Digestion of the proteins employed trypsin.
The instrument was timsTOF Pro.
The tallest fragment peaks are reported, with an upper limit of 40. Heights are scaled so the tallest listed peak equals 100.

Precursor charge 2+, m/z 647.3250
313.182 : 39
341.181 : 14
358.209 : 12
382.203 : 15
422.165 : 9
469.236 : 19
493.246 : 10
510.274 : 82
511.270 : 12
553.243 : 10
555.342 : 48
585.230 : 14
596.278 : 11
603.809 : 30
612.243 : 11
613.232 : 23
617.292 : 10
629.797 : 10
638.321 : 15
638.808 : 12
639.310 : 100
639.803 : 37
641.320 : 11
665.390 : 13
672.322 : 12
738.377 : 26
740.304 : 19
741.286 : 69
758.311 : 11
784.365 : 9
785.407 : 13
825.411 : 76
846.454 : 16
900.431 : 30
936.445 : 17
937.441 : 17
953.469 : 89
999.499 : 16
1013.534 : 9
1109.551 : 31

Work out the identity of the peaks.
510.274 (y4), 639.310 (y5), 738.377 (y6), 825.411 (y7), 953.469 (y8), 1109.551 (y10), 603.809 (y11(2+)), 341.181 (b4), 469.236 (b5), 784.365 (b8), 493.246 (y4-NH3), 936.445 (y8-NH3), 313.182 (a4), 638.321 (precursor-H2O(2+)), 638.808 (precursor-NH3(2+)), 382.203 (int(PGVQ)), 937.441 (y8-NH3 isotope)

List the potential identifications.
SPGVQSVEPTHR - 0.99

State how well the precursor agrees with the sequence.
Computed m/z 647.3309, giving -9.2 ppm error.

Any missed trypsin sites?
None were missed.

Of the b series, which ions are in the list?
b4, b5 and b8.

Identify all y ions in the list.
y4, y5, y6, y7, y8, y10 and y11.